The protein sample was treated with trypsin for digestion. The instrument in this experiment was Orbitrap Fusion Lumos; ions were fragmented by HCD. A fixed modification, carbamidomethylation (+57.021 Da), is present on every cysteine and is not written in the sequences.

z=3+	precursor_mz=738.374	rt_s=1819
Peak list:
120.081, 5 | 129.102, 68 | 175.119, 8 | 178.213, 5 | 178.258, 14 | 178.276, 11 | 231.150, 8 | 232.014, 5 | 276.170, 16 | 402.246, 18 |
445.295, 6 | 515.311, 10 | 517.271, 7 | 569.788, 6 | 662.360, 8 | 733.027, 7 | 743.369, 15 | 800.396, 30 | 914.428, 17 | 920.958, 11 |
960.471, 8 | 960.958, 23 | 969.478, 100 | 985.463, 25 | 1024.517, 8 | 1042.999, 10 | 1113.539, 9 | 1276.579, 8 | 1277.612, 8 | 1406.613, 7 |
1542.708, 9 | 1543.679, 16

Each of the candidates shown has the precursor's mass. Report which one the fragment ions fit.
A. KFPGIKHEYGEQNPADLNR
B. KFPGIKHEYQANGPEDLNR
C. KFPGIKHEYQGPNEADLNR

Final answer: B, KFPGIKHEYQANGPEDLNR. Matched b and y ions: 10 for A, 14 for B and 11 for C.

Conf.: 99%
Assigned peaks:
120.081,immonium F
175.119,y1
276.170,b2
402.246,y3
517.271,y4
662.360,internal PGIKHE
743.369,y6
800.396,y7
914.428,y8
920.958,y16^2
960.471,y17-18^2
960.958,y17-17^2
969.478,y17^2
985.463,y9
1042.999,y18^2
1113.539,y10
1276.579,y11
1542.708,y13